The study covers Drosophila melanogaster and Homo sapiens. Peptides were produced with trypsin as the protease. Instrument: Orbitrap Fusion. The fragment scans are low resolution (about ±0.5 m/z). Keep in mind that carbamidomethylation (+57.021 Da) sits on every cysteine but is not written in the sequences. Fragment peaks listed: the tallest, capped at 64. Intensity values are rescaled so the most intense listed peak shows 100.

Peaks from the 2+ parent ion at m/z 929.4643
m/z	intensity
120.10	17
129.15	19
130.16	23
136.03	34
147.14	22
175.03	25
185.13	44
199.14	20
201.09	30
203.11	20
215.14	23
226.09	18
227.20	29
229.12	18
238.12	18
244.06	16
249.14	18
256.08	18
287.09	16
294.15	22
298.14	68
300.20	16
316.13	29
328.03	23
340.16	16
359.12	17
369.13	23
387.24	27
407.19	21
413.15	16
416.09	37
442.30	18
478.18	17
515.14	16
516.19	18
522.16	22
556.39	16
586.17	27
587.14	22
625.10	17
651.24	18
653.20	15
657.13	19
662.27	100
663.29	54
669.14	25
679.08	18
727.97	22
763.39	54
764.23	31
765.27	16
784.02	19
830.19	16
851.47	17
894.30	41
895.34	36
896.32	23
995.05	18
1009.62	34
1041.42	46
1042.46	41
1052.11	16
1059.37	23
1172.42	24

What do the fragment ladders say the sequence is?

Precursor (2+) at m/z 929.4643: neutral mass 1856.914 Da.

y series, read from the C-terminus, starting from water plus a proton (19.018):
y1 147.14: +128.12 = K/Q
y2 294.15: +147.01 = F
y3 407.19: +113.04 = L/I
y4 478.18: +70.99 = A
y6 662.27: +184.09 = a gap (could be A + L/I, or P + S, in either order)
y7 763.39: +101.12 = T
y8 894.30: +130.91 = M
y9 1041.42: +147.12 = F
y10 1172.42: +131.00 = M
What is left from the last y ion to MH+: 685.50 = an unassigned stretch

With a proton (1.007) as the starting point, the b ladder from the N-terminus reads:
b2 203.11: +202.10 = a gap (could be A + M, or D + S, or T + T, in either order)
b3 316.13: +113.02 = L/I
b4 387.24: +71.11 = A

The complement of y 1172.42 lies 299.27 from b 387.24: a gap (could be L/I + W, in either order)

The steps fix <202.10>LA<299.27>MFMT<184.09>ALF(K/Q), where a mass stands for residues that they leave open. L = Leu or Ile.

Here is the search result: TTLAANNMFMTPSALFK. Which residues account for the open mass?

TT accounts for the 202.10 gap (calc. 202.095).
ANN accounts for the 299.27 gap (calc. 299.123).
PS accounts for the 184.09 gap (calc. 184.085).
Calculated mass 1856.916 Da; observed 1856.914 Da.

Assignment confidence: very strong
Annotated peaks: y6 = 662.27, b3-18 = 298.14, y6 13C = 663.29, y7 = 763.39, y9 = 1041.42, b2-18 = 185.13, y8 = 894.30, y7 13C = 764.23, b3 = 316.13, b4 = 387.24, a2 = 175.03, b7-17 = 669.14, y10 = 1172.42, b4-18 = 369.13, y2 = 294.15, y1 = 147.14, y3 = 407.19, b2 = 203.11, immonium F = 120.10, a4 = 359.12, y4 = 478.18